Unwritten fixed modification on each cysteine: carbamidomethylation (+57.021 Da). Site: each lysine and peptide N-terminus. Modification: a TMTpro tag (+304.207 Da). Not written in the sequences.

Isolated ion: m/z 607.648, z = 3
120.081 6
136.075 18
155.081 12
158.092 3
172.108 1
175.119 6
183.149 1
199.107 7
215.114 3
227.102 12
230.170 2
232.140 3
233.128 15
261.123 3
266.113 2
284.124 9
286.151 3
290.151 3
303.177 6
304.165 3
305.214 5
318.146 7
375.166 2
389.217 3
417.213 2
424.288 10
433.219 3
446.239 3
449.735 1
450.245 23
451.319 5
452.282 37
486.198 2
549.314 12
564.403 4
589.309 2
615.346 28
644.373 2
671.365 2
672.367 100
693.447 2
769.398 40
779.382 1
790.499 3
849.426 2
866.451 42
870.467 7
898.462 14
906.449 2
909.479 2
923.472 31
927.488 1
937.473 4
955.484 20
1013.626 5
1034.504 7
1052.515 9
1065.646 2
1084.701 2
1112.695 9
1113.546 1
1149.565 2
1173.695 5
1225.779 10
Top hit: FYGPEGPYGVFAGR
Reliability: 99%
Formula: C81[13C]7H122N18[15N]2O22
Calculated mass: 1819.9218 Da
Bonds covered: 12 of 13
Protein: Membrane-associated progesterone receptor component 1 (Pgrmc1, P70580)
Position in protein: 106-119
Observed mass: 1819.922 Da
Fragment annotation:
672.37,b(3)
866.45,y(8)
769.40,y(7)
452.28,b(1)
923.47,y(9)
615.35,b(2)
450.25,y(4)
955.48,b(6)
136.08,Y immonium
233.13,int PY-CO
898.46,b(5)
227.10,int PE
155.08,int GP
549.31,y(5)
424.29,a(1)
1052.52,y(10)
284.12,int GPE
318.15,int YGP
870.47,a(5)
199.11,int PE-CO
1034.50,y(10)-H2O
120.08,F immonium
175.12,y(1)
303.18,y(3)
305.21,cleaved tag
937.47,b(6)-H2O
232.14,y(2)
158.09,y(1)-NH3
286.15,y(3)-NH3
261.12,int PY
215.11,y(2)-NH3
433.22,y(4)-NH3
304.17,int GVF
266.11,int GPE-H2O
1149.57,y(11)
644.37,a(3)
417.21,int PYGV
906.45,y(9)-NH3
849.43,y(8)-NH3
375.17,int GPYG
589.31,y(6)-NH3
927.49,a(6)

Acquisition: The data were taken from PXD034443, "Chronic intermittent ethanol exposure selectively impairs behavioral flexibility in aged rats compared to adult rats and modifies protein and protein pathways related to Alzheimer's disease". Origin (species): Rattus norvegicus. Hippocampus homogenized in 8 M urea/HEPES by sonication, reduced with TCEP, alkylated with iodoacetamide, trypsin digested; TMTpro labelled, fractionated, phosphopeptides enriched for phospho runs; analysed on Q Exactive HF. Sample details: material: hippocampus; time: aged (70 weeks old at start); tmt mix: ethanol gavage and water gavage rats; fraction: 11. Digestion protease: trypsin. Measurements were performed with Q Exactive HF as the instrument.